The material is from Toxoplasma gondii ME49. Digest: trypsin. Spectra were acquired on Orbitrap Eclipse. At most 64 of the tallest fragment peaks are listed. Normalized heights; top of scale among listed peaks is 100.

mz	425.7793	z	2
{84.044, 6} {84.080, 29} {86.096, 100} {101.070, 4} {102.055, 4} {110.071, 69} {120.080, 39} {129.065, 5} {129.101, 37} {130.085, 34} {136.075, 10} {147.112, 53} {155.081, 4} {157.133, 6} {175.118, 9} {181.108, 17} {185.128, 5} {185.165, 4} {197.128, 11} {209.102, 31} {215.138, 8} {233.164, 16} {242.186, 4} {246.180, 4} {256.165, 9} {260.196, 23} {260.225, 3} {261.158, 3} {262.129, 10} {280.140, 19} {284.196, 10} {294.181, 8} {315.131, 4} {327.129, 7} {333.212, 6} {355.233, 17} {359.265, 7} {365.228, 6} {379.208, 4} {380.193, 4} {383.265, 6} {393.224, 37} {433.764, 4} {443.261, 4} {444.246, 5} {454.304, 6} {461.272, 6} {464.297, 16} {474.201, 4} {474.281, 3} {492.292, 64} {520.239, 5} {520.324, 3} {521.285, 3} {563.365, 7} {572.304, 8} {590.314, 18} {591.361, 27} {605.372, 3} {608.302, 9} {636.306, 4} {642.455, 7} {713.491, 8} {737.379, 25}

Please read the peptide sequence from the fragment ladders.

A precursor at m/z 425.7793 with charge 2+ means a neutral mass of 849.544 Da.

y fragments, read from the C-terminus, starting with one water and one proton (19.018):
y1 147.112: +128.094 = K
y2 260.196: +113.084 = L/I
y3 359.265: +99.069 = V
y? 642.455: +283.190 = residues left unassigned
y? 713.491: +71.036 = A
Last y ion to MH+: 137.06 = H

b series read N-terminus first; origin at a proton (1.007):
b2 209.102: +208.095 = perhaps A + H (order unknown)
b3 280.140: +71.038 = A
b4 393.224: +113.084 = L/I
b5 492.292: +99.068 = V
b6 591.361: +99.069 = V
Between the last b ion and the whole peptide (MH+ - H2O): 241.18 = perhaps K + L/I (order unknown)

matched_peptide = HAALVVLK; calculated_mass = 849.544 Da. The ladders do not distinguish L from I.

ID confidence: 99%
Fragment annotation:
- 84.080: imm. K-NH3
- 86.096: imm. L/I
- 110.071: imm. H
- 129.101: y1-H2O
- 130.085: y1-NH3
- 147.112: y1
- 157.133: internal AL-CO
- 181.108: a2
- 185.128: internal AL
- 209.102: b2
- 242.186: y2-H2O
- 256.165: internal AAL
- 260.196: y2
- 262.129: b3-H2O
- 280.140: b3
- 284.196: internal ALV
- 355.233: internal AALV
- 359.265: y3
- 365.228: a4
- 383.265: internal ALVV
- 393.224: b4
- 464.297: a5
- 474.281: b5-H2O
- 492.292: b5
- 563.365: a6
- 591.361: b6
- 642.455: y6
- 713.491: y7